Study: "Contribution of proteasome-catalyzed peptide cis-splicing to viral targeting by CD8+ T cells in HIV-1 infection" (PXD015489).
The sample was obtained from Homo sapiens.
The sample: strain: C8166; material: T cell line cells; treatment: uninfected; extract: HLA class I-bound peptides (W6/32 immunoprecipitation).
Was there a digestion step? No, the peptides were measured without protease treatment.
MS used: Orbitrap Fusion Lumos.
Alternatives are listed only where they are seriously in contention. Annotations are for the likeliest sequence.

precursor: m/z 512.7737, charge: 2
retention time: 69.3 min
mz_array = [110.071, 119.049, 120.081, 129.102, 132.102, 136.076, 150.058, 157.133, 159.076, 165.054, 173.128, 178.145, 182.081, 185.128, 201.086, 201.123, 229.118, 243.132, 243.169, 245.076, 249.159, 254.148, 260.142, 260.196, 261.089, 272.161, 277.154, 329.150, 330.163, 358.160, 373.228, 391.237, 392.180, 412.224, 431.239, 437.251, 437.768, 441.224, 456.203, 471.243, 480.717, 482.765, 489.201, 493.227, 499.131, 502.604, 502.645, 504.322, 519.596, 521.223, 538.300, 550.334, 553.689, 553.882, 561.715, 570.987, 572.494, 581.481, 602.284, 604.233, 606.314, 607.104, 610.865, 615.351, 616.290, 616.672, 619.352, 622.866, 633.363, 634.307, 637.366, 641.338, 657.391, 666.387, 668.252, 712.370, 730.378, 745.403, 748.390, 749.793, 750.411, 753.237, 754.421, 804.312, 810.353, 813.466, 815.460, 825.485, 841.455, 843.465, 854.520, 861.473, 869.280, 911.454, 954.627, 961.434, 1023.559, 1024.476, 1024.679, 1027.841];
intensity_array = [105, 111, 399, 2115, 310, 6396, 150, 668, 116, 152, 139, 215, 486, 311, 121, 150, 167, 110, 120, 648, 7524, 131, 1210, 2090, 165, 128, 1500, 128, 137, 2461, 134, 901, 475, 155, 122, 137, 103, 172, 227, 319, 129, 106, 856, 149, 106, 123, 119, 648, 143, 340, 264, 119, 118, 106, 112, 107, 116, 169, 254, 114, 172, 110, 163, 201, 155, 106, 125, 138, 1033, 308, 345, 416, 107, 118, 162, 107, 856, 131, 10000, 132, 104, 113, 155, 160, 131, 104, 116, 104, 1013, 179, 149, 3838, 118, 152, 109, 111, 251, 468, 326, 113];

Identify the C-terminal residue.
Leucine or isoleucine, symbol L/I.

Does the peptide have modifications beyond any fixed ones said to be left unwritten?
No, none.

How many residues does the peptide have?
Residue count: 8.

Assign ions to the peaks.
{"y1": 132.102, "y2": 260.196, "y3": 391.237, "y4": 504.322, "y5": 633.363, "y6": 748.390, "y7": 861.473, "y7^2+": 431.239, "b2": 277.154, "b3": 392.180, "b4": 521.223, "b5": 634.307, "y2-NH3": 243.169, "y3-H2O": 373.228, "y5-H2O": 615.351, "y6-H2O": 730.378, "y7-H2O": 843.465, "b5-H2O": 616.290, "a2": 249.159, "a4": 493.227, "a5": 606.314, "internal-LD-CO": 201.123, "internal-LD": 229.118, "internal-EL": 243.132, "internal-DE": 245.076, "internal-MK": 260.142, "internal-LDE": 358.160, "internal-LDEL": 471.243, "internal-DELM": 489.201, "imm. Y": 136.076}

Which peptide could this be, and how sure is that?
  YLDELMKL (99%)

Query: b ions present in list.
b2, b3, b4 and b5.

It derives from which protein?
Ras GTPase-activating-like protein IQGAP1 (IQGAP1, P46940), residues 497 to 504.